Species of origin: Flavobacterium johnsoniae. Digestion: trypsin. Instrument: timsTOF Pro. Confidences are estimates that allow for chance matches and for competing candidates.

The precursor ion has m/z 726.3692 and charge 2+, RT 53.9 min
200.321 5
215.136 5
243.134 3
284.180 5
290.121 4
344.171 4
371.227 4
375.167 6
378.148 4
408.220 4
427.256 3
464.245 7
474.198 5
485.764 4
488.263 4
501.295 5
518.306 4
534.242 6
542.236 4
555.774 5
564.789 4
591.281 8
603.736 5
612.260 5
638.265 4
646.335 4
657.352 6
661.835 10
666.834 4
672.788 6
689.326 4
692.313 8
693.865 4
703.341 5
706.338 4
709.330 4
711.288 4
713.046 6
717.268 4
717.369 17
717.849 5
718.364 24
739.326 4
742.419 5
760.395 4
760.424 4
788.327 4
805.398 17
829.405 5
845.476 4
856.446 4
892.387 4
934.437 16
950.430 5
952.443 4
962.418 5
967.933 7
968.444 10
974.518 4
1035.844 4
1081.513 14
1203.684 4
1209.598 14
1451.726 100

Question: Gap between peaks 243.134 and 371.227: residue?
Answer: Here the gap is 128.093, a match for lysine (K) with its residue mass of 128.095.

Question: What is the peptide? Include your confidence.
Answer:
* ELKFELTGNMNR (prob. 0.99)

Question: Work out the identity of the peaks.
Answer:
1451.726  prec
805.398  y7
717.369  prec-H2O²⁺
934.437  y8
1081.513  y9
1209.598  y10
661.835  y11²⁺
692.313  y6
534.242  y4
717.849  prec-NH3²⁺
215.136  a2
742.419  b6-H2O
518.306  b4
371.227  b3
760.424  b6
243.134  b2

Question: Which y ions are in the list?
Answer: y4, y6, y7, y8, y9, y10 and y11.

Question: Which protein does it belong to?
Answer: Multicopper oxidase, type 3 (Fjoh_3078, A5FFC4), residues 558 to 569.